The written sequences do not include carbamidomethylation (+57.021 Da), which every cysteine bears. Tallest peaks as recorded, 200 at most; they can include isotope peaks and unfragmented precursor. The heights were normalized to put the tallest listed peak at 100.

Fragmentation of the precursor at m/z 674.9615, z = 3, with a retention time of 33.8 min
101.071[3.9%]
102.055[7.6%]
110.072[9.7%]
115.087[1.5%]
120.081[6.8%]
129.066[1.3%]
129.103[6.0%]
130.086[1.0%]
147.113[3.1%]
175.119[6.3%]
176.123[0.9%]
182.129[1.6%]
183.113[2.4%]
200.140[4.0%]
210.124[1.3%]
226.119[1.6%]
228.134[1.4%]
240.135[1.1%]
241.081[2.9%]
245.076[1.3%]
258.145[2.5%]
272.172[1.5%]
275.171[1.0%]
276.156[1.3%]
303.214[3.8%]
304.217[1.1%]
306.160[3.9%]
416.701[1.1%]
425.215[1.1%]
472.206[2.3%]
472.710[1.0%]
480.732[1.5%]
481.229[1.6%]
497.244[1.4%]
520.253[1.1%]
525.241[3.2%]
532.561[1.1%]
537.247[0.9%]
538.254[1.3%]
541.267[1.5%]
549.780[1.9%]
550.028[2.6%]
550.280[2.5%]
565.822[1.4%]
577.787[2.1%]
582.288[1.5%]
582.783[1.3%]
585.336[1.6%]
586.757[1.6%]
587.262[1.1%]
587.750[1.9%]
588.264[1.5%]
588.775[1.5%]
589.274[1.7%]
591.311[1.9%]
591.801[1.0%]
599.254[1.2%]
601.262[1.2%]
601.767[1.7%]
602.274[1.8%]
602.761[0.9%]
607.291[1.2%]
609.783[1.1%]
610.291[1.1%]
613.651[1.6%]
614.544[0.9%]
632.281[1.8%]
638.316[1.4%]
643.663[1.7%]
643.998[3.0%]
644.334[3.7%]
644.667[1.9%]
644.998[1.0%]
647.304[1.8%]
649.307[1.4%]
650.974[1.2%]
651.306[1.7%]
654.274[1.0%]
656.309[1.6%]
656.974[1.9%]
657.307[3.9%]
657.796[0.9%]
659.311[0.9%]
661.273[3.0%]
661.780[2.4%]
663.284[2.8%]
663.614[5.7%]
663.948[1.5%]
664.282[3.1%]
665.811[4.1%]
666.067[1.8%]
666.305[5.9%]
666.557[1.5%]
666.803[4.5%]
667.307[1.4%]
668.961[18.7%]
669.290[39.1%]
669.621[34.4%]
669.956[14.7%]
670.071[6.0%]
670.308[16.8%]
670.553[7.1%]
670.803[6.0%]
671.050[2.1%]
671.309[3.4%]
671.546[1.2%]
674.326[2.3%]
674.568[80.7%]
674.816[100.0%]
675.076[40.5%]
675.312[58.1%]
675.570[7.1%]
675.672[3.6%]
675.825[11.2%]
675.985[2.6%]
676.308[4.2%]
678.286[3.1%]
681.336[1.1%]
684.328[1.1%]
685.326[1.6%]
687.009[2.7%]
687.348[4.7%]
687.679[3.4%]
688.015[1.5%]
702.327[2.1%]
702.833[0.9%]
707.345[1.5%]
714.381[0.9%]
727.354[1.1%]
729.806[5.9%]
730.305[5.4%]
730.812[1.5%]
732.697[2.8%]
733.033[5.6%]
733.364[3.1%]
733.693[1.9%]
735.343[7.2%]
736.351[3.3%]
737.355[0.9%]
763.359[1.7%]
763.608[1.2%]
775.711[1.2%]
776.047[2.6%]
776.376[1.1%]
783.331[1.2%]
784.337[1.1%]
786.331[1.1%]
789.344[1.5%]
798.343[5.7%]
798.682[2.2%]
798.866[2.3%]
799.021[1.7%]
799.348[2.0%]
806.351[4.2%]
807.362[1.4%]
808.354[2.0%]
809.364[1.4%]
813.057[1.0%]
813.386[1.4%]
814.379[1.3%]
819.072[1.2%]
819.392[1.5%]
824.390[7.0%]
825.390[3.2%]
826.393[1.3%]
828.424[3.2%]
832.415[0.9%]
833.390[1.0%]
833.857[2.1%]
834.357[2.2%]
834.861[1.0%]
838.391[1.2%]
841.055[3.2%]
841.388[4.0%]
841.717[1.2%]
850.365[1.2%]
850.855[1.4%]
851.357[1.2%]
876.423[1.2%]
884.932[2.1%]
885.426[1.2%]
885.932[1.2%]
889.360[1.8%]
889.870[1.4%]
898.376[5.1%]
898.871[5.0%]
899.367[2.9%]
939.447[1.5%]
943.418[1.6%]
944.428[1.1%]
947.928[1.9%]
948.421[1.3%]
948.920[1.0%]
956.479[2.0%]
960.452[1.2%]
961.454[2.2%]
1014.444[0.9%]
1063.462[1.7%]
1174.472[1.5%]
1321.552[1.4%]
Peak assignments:
- a(1), 101.071
- imm. E, 102.055
- imm. H, 110.072
- imm. F, 120.081
- y(1), 175.119
- y(1) 13C, 176.123
- a(2), 200.140
- b(2)-H2O, 210.124
- b(2), 228.134
- y(2), 306.160
- y(7)++, 472.206
- y(7)++ 13C, 472.710
- y(9)++, 587.750
- y(14)+++, 599.254
- y(10)++, 661.273
- y(10)++ 13C, 661.780
- b(11)-H2O++, 664.282
- p-H2O+++, 668.961
- p-NH3+++, 669.290
- p-NH3+++ 13C, 669.621
- p-NH3+++ 13C2, 669.956
- y(5), 678.286
- b(6)-H2O, 684.328
- b(6), 702.327
- y(11)++, 729.806
- y(11)++ 13C, 730.305
- y(11)++ 13C2, 730.812
- b(13)-NH3++, 786.331
- y(12)-H2O++, 789.344
- y(12)++, 798.343
- y(6), 806.351
- y(13)++, 833.857
- y(13)++ 13C, 834.357
- y(13)++ 13C2, 834.861
- b(14)-H2O++, 850.365
- b(14)-NH3++, 850.855
- b(14)-NH3++ 13C, 851.357
- y(14)-H2O++, 889.360
- y(14)++, 898.376
- y(14)++ 13C, 898.871
- y(14)++ 13C2, 899.367
- y(7), 943.418
- y(7) 13C, 944.428
- y(15)++, 947.928
- y(8), 1014.444
- b(9)-NH3, 1063.462
- y(9), 1174.472
- y(10), 1321.552
Rank 1: QVEAHHFCAHQNEEMR
Chance of being right: 0.99
Chemical formula: C83H123N29O27S2
Precursor error: +2.1 ppm
Explained intensity: 27%
Backbone bonds with an ion: 13 of 15
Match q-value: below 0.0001
Neutral mass: 2021.863 Da

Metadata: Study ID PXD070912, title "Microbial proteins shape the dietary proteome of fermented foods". The sample: material: tempeh; extract: SDS lysate, S-Trap tryptic peptides. The digest was prepared with trypsin. How were the spectra acquired? On Orbitrap Exploris 480, using HCD.